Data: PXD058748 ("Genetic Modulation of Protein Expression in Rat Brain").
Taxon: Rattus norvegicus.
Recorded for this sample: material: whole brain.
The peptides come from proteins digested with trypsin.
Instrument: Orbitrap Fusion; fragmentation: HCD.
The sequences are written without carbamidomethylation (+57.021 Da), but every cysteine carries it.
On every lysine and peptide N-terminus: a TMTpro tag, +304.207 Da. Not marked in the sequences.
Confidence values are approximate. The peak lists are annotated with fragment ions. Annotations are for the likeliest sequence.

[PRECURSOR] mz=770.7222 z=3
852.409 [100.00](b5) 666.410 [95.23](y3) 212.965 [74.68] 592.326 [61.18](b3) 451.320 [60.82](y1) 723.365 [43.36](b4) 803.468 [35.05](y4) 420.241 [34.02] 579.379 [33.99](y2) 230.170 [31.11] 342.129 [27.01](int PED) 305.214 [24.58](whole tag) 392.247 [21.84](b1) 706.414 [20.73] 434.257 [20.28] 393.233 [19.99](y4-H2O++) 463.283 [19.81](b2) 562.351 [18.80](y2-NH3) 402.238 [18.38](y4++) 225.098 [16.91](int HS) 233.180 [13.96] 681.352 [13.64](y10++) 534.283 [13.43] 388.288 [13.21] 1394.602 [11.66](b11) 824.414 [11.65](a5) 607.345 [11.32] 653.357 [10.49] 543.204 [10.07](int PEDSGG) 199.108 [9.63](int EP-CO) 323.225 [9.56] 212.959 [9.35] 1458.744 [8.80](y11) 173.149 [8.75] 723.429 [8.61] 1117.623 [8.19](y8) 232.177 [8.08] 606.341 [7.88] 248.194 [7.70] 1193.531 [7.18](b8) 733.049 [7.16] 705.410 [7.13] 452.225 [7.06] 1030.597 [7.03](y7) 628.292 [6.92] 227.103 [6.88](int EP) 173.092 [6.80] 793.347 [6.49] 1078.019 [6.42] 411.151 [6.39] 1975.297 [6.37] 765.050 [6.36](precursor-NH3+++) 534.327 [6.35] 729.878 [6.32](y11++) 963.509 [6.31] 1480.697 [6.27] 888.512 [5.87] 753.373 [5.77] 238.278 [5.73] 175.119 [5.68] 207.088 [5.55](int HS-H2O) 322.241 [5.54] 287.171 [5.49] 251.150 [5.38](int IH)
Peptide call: SAEMEPEDSGGIHSQK
Confidence: near certain, 99%
PTMs: only the fixed ones; Explained intensity: 63%; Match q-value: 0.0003; From protein: Kinesin heavy chain isoform 5A (Kif5a, Q6QLM7); Position in protein: 812-827; Organism: Rattus norvegicus; Observed mass: 2309.145 Da